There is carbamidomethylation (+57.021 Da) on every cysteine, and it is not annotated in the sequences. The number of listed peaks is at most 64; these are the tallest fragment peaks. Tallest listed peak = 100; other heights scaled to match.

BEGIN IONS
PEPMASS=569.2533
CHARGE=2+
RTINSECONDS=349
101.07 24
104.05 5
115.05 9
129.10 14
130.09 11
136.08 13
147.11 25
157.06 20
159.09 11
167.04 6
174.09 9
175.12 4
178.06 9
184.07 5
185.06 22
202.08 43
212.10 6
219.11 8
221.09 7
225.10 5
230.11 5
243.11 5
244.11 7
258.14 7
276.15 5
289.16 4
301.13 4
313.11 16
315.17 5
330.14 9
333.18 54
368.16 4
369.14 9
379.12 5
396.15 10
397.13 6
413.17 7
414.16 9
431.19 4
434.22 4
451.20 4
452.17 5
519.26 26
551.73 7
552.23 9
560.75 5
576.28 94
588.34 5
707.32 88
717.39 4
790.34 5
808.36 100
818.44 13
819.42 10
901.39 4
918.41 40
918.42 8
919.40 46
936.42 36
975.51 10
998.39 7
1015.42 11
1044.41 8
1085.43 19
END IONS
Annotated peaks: 147.11 [y1 +K]; 276.15 [y2 +E]; 333.18 [y3 +G]; 519.26 [y4 +W]; 576.28 [y5 +G]; 707.32 [y6 +M]; 808.36 [y7 +T]; 936.42 [y8 +Q]; 202.08 [b2 +SN]; 330.14 [b3 +Q]; 431.19 [b4 +T]; 129.10 [y1-H2O]; 130.09 [y1-NH3]; 258.14 [y2-H2O]; 315.17 [y3-H2O]; 918.42 [y8-H2O]; 919.40 [y8-NH3]; 184.07 [b2-H2O]; 185.06 [b2-NH3]; 313.11 [b3-NH3]; 413.17 [b4-H2O]; 414.16 [b4-NH3]; 174.09 [a2]; 212.10 [int QT-H2O]; 230.11 [int QT]; 243.11 [int NQ]; 244.11 [int GW]; 301.13 [int GWG]; 101.07 [imm Q]; 104.05 [imm M]; 159.09 [imm W]
Putative peptide: SNQTMGWGEK - 0.99
PTMs: none
Elemental formula: C47H72N14O17S
Calculated monoisotopic mass: 1136.4921 Da
Precursor error: -0.0 ppm
Backbone bonds with an ion: 8 of 9
Order taken from the database: S1-N2

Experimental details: Peptides were generated by digestion with trypsin. Acquired on Orbitrap Fusion Lumos.